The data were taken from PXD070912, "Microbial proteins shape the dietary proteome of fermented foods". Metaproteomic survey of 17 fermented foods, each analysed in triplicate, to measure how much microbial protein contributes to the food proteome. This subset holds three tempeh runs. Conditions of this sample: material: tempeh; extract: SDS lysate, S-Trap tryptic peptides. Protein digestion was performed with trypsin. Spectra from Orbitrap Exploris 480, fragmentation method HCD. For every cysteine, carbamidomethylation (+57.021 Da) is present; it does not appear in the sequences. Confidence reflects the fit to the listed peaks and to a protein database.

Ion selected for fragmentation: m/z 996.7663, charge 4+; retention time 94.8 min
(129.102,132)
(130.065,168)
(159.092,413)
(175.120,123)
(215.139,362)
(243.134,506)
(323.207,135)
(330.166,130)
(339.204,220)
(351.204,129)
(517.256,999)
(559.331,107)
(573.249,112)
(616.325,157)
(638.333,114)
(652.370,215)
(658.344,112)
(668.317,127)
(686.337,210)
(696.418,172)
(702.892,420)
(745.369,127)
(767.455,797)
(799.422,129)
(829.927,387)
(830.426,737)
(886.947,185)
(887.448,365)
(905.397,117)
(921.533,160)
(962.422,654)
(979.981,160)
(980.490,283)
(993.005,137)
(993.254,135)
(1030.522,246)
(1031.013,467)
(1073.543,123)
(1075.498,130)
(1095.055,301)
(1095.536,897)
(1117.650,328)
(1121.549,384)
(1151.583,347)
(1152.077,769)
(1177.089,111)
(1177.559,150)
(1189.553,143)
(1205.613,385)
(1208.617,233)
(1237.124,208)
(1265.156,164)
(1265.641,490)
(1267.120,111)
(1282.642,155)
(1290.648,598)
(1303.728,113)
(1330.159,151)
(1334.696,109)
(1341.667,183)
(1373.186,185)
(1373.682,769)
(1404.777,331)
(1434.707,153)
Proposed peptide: GIRVNGVAPGPVWTPIQPASKPAEMIQNLGCEVPMNR
How sure: fairly high
Alternative assignments: n/a
Mass error: +0.7 ppm | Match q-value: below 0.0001 | Precursor neutral mass: 3983.036 Da
Matched peaks: y1 175.12 | y4 517.26 | y5 616.33 | y6 745.37 | y7 905.40 | y8 962.42 | y9 1075.50 | y10 1189.55 | y20(2+) 1121.55 | y23(2+) 1290.65 | b7 696.42 | b8 767.46 | b10 921.53 | b12 1117.65 | b12(2+) 559.33 | b13 1303.73 | b13(2+) 652.37 | b14 1404.78 | b14(2+) 702.89 | internal-PIQ 339.20 | internal-PGPV 351.20 | internal-PGPVWT 638.33 | imm W 159.09
Probably co-isolated: IESEGGLIETWNPNNKPFQCAGVALSR (3+), giving b2 243.13 | b3 330.17 | b7 686.34 | b8 799.42 | y11 1205.61